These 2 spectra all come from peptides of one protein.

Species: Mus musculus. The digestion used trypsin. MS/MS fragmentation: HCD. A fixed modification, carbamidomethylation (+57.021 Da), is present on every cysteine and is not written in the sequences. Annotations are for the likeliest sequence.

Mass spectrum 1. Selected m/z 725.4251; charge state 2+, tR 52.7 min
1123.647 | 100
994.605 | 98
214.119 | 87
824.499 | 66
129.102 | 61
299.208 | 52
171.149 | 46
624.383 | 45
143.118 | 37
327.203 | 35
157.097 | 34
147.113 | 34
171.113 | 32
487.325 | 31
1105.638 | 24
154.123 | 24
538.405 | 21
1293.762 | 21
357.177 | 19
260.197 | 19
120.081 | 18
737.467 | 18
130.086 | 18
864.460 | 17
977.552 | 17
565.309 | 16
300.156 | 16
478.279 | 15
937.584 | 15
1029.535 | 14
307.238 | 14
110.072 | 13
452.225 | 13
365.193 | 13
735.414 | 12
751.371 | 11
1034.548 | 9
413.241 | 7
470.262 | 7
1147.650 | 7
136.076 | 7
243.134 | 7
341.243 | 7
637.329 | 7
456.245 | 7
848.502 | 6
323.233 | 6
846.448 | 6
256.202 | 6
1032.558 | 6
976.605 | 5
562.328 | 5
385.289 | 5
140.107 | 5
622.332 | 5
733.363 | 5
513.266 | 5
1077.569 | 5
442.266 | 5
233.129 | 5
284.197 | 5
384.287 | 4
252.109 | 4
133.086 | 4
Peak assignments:
mz,ion
110.072,Imm-H
129.102,a(1)
130.086,y(1)-NH3
143.118,internal GI-CO
147.113,y(1)
157.097,b(1)
171.113,internal GI
214.119,b(2)
243.134,internal IE
252.109,internal HN
260.197,y(2)
299.208,a(3)
300.156,internal GIE
327.203,b(3)
357.177,internal GIEG
365.193,internal LHN
413.241,internal IEGL
452.225,internal SLHN
456.245,b(4)
478.279,internal LHNI
487.325,y(4)
513.266,b(5)
562.328,y(10)^2
624.383,y(5)
737.467,y(6)
824.499,y(7)
937.584,y(8)
994.605,y(9)
1077.569,b(10)
1105.638,y(10)-H2O
1123.647,y(10)
1293.762,y(12)
Leading candidate: (carb)-LGIEGLSLHNILK
Chance of being right: 90%

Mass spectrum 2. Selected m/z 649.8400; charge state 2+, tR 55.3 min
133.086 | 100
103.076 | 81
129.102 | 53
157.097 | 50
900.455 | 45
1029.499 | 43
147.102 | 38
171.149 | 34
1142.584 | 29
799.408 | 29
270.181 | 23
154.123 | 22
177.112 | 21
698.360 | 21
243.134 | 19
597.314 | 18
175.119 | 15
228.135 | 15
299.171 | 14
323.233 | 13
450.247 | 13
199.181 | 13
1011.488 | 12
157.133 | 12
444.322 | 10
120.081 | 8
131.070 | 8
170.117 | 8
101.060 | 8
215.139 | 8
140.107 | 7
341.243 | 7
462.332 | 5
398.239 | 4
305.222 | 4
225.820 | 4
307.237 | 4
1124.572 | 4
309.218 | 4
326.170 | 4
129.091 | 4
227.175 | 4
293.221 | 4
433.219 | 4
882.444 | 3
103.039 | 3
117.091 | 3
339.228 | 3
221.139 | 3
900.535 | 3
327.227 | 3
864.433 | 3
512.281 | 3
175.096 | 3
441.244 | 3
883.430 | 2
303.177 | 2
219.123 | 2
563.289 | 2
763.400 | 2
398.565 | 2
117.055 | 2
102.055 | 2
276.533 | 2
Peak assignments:
mz,ion
102.055,Imm-E
120.081,Imm-F
129.102,a(1)
157.097,b(1)
175.119,y(1)
215.139,internal LE-CO
243.134,internal LE
270.181,b(2)
303.177,y(2)
433.219,y(3)-NH3
450.247,y(3)
597.314,y(4)
698.360,y(5)
799.408,y(6)
882.444,y(7)-H2O
883.430,y(7)-NH3
900.455,y(7)
1011.488,y(8)-H2O
1029.499,y(8)
1142.584,y(9)
Leading candidate: (carb)-ILETTTFFQR
Chance of being right: 90%

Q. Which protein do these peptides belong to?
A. UDP-glucose:glycoprotein glucosyltransferase 1 (Uggt1, Q6P5E4).